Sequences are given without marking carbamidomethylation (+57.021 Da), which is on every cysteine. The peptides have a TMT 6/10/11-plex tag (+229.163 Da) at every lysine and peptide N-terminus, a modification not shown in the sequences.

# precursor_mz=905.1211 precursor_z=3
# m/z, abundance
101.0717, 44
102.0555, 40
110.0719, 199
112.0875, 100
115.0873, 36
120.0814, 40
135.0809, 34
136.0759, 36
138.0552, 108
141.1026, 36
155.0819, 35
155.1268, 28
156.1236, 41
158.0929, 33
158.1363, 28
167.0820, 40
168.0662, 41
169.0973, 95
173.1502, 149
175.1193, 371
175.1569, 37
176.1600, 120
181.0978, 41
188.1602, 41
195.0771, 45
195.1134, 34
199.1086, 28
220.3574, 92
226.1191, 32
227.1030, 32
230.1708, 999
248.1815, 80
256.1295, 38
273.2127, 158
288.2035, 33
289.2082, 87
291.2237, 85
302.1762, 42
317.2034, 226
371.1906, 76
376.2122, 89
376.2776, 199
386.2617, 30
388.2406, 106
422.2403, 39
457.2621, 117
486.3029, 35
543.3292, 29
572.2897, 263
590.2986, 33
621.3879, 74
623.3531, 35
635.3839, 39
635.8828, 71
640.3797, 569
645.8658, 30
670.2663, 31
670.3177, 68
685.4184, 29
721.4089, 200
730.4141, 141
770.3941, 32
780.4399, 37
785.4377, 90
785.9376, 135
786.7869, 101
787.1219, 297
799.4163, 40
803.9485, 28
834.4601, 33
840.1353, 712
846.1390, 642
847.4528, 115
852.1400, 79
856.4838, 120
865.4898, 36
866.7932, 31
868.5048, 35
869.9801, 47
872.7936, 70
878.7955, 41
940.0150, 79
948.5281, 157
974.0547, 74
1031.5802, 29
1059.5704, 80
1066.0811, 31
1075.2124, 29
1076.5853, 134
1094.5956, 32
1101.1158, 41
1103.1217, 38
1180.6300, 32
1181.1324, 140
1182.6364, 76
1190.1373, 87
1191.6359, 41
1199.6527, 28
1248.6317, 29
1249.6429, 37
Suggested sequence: SAS[+79.9663]DINLKGDQPAAS[+79.9663]PGPTLR (very strong)
PTMs: phosphorylation on S3 and phosphorylation on S15; Calculated monoisotopic mass: 2712.3291 Da; Mass error: +4.6 ppm; Explained intensity: 40%; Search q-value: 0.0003; Source protein: SH3 and multiple ankyrin repeat domains protein 3 (Shank3, Q4ACU6); Organism: Mus musculus; Order not fixed by the main ion series: S3-D4, I5-D10, Q11-S15, P18-T19
Identified fragments:
101.07	Q immonium
112.09	R-NH3 immonium
158.09	y1-NH3
175.12	y1
230.17	cleaved tag
256.13	internal GPT
288.20	y2
289.21	a1
317.20	b1
388.24	b2
457.26	b3-H3PO4
486.30	y4
543.33	y5
572.29	b4-H3PO4
623.35	y6-NH3
635.38	b8-H3PO4^2
640.38	y6
670.27	b4
721.41	b10-H3PO4^2
770.39	b10^2
780.44	y8-H3PO4
785.44	b11-H3PO4^2
785.94	b11-H3PO4^2 13C
799.42	b6-H3PO4
948.53	y10-H3PO4
1076.59	y11-H3PO4
1248.63	y13-H3PO4
1249.64	y13-H3PO4 13C

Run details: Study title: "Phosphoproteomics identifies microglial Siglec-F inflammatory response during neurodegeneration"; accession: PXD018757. organism=Mus musculus. Sample conditions: method: TMT labelled, phosphopeptide enrichment, LC-MS/MS. Proteins were subjected to digestion with trypsin. The peptide ions were fragmented by HCD.